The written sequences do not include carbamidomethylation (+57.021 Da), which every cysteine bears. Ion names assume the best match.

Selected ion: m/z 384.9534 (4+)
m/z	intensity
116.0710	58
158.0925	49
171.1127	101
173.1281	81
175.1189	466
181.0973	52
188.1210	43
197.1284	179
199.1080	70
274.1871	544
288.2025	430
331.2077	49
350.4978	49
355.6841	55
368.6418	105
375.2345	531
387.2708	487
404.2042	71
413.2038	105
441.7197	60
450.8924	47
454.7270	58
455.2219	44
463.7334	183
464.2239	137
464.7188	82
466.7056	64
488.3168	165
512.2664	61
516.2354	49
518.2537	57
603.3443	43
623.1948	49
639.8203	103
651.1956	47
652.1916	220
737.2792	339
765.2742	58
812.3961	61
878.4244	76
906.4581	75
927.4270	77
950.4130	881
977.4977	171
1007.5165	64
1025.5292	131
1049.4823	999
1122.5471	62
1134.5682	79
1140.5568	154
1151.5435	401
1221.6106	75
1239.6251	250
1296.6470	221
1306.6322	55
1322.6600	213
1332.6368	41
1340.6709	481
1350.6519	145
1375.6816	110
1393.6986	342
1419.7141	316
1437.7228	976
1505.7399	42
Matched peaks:
mz,ion
175.1189,y1
274.1871,y2
375.2345,y3
188.1210,y3(2+)
488.3168,y4
463.7334,y8(2+)
1025.5292,y9
1140.5568,y10
1239.6251,y11
1340.6709,y12
1437.7228,y13
197.1284,b2
512.2664,b5
1049.4823,b10
158.0925,y1-NH3
454.7270,y8-H2O(2+)
455.2219,y8-NH3(2+)
1007.5165,y9-H2O
1122.5471,y10-H2O
1221.6106,y11-H2O
1322.6600,y12-H2O
1419.7141,y13-H2O
171.1127,internal PT-CO
181.0973,internal PT-H2O
199.1080,internal PT
413.2038,internal PTVD
Call: VPTVDVSVVDLTVR with a calcium ion in place of two protons (+37.947 Da) (unlocalised) (prob. 0.90)

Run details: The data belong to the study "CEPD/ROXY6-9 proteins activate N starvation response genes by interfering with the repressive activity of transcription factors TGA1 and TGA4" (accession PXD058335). Species sampled: Arabidopsis thaliana. Recorded for this sample: strain: Col-0; material: root; treatment: biotin 150 µM, 1 h; extract: streptavidin pull-down of biotinylated proteins. Digestion protease: trypsin. What were the spectra measured on? Q Exactive HF. Fragment peaks have been charge-reduced to 1+ wherever their charge could be determined.